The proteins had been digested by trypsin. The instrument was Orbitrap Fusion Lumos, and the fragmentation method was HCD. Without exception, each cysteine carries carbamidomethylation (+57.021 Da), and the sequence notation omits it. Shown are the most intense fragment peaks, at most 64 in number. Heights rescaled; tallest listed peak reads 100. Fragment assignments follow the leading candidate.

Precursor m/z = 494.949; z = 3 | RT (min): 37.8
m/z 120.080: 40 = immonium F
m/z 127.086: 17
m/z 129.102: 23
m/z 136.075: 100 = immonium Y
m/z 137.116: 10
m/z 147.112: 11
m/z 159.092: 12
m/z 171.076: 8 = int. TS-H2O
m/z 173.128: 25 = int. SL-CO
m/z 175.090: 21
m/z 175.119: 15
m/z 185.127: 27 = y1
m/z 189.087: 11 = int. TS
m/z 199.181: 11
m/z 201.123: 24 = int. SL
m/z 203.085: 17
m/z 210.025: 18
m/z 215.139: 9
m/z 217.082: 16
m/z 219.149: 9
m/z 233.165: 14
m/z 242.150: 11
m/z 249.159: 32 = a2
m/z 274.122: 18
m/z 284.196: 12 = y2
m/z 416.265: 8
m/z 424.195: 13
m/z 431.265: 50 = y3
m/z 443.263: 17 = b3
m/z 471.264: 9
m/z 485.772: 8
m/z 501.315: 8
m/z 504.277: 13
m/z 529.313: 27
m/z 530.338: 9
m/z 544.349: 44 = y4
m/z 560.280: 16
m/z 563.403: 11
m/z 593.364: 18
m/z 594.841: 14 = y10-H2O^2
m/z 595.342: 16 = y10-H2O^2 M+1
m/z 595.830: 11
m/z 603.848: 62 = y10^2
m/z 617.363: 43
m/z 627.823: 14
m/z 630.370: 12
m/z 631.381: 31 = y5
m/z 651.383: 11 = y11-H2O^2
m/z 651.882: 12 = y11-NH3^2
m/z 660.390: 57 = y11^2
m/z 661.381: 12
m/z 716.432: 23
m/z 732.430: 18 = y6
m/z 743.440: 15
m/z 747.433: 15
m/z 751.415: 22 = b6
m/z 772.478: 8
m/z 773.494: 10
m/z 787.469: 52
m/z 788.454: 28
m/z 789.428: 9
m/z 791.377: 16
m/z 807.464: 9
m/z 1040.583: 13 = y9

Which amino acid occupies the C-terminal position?
That is arginine (R).

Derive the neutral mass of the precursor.
With 1.00728 as the proton mass, (m/z − 1.00728) × 3 = 1481.825 Da.

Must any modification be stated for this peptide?
Yes (a heavy SILAC label on R3 and a heavy SILAC label on R12).

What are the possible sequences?
YLR[Label:13C(6)15N(4)]PPNTSLFVR[Label:13C(6)15N(4)], probability 0.99